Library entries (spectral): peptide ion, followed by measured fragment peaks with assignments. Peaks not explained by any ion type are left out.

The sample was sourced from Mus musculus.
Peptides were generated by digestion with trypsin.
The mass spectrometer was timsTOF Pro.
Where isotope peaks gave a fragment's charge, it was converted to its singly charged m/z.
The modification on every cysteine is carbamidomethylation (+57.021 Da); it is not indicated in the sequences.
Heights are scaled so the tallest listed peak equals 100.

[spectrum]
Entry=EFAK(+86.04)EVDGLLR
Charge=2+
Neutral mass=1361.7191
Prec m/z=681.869
peak_mz	relative abundance [%]	annotation
458.3117	15.0	y4
499.2821	9.5	y8-H2O^2
535.3073	15.5	y9-NH3^2
544.2753	46.0	b4-H2O
562.2916	14.0	b4
573.3347	29.4	y5
672.4081	44.0	y6
801.4472	100.0	y7
1015.5754	70.9	y8
1171.5896	8.7	b10-NH3
Probability correct: 90%